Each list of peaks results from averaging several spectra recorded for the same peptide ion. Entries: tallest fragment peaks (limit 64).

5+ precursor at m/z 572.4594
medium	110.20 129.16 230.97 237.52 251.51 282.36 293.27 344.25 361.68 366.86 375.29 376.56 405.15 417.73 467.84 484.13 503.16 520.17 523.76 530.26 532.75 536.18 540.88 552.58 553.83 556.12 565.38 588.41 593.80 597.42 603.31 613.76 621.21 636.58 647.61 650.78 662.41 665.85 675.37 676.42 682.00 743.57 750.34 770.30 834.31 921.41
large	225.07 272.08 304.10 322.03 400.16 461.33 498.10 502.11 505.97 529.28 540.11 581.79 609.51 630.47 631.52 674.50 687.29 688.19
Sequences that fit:
#1 PSHPTTESN[Deamidated]QTQHSVM[Oxidation]ASSM[Oxidation]GTEKPR - low
#2 PSHPTTESNQ[Deamidated]TQHSVM[Oxidation]ASSM[Oxidation]GTEKPR - low
#3 PSHPTTESNQTQ[Deamidated]HSVM[Oxidation]ASSM[Oxidation]GTEKPR - very low
These differ only in where the modification sits.
Peak assignments under the best match:
y2	272.08
b3	322.03
y3	400.16
b5	520.17
y4	529.28
b6	621.21
y6	687.29
y6 13C	688.19
b7	750.34
y7	834.31
y8	921.41

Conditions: Origin (species): Zea mays. The spectra were recorded with HCD fragmentation. Expect fragment mass errors of up to 0.5 m/z.